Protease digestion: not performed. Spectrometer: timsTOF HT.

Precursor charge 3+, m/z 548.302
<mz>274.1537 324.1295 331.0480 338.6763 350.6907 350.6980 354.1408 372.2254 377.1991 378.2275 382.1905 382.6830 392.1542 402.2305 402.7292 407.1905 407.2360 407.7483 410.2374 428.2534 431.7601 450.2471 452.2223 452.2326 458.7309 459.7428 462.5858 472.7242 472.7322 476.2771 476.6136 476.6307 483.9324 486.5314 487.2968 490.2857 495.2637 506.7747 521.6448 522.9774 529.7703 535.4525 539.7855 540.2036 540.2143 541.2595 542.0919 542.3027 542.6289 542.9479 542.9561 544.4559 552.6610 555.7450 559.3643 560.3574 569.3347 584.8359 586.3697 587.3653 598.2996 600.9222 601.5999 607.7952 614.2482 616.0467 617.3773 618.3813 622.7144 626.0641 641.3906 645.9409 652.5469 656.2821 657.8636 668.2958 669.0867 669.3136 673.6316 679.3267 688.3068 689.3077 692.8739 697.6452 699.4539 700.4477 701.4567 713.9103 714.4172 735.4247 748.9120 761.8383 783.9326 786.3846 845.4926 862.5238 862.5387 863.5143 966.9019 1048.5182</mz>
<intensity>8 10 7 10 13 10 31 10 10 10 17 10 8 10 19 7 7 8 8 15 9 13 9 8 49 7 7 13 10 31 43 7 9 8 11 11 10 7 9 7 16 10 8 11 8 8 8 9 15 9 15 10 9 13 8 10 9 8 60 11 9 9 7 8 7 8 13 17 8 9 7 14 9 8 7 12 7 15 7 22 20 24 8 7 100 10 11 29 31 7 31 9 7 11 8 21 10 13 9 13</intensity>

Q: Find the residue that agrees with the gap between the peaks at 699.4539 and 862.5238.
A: The match is tyrosine (Y): gap 163.0699, residue mass 163.0633.

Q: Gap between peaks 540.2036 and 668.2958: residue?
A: A residue mass of 128.0950, that of lysine (K), matches the observed gap of 128.0922.

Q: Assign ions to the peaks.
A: 487.2968: y4 | 586.3697: y5 | 699.4539: y6 | 862.5238: y7 | 431.7601: y7++ | 713.9103: y12++ | 476.2771: y12+++ | 354.1408: b3 | 540.2036: b5 | 668.2958: b6 | 472.7242: b8++ | 748.9120: b13++ | 569.3347: y5-NH3 | 845.4926: y7-NH3 | 382.1905: b7-H2O++ | 382.6830: b7-NH3++ | 542.3027: prec-H2O+++ | 542.6289: prec-NH3+++ | 324.1295: internal EHG | 452.2223: internal HGEK | 476.6136: y12+++ isotope | 714.4172: y12++ isotope

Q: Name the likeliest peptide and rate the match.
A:
1. SEHGEKLYLVRALQ, 99%